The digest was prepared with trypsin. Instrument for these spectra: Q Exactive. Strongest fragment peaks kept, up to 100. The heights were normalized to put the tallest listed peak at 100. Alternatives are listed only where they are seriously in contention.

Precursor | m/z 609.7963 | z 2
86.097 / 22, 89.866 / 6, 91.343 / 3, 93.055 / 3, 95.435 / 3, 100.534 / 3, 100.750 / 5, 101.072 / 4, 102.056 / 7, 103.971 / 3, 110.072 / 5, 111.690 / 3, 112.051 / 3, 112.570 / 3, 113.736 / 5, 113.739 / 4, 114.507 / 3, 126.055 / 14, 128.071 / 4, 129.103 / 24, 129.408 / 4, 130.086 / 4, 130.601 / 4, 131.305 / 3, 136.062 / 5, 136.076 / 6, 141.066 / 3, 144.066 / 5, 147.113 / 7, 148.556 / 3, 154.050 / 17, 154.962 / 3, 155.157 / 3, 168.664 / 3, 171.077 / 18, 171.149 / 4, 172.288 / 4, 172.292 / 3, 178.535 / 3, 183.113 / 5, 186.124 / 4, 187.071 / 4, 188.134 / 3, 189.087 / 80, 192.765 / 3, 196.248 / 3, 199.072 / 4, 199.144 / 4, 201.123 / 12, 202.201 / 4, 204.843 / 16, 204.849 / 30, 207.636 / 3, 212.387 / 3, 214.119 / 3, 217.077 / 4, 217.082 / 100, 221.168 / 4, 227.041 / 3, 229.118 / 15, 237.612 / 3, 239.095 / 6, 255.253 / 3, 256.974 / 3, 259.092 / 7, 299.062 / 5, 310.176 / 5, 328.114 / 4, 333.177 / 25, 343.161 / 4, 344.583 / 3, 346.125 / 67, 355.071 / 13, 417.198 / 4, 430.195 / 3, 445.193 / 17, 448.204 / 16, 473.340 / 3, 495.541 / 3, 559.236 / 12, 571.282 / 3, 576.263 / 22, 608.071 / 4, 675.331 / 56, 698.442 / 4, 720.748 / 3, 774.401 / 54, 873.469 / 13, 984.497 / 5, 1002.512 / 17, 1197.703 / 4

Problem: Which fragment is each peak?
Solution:
147.113: y1 +K
333.177: y3 +GE
448.204: y4 +D
576.263: y5 +Q
675.331: y6 +V
774.401: y7 +V
873.469: y8 +V
1002.512: y9 +E
217.082: b2 +SE
346.125: b3 +E
445.193: b4 +V
129.103: y1-H2O
130.086: y1-NH3
430.195: y4-H2O
559.236: y5-NH3
984.497: y9-H2O
199.072: b2-H2O
328.114: b3-H2O
189.087: a2
417.198: a4
171.149: int VV-CO
187.071: int GE
199.144: int VV
201.123: int EV-CO
229.118: int EV
259.092: int EE
343.161: int VQD
101.072: immonium Q
102.056: immonium E

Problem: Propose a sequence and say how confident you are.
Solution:
1. SEEVVVQDGEK (99%)

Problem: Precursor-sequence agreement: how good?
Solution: Theoretical m/z 609.7961; mass error +0.4 ppm.

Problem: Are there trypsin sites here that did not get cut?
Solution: The peptide contains none.

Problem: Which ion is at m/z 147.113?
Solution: The signal at m/z 147.113 is annotated y1: the last residue (K), charge 1+.

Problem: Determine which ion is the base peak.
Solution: m/z 217.082: b2, the first 2 residues (SE), charge 1+.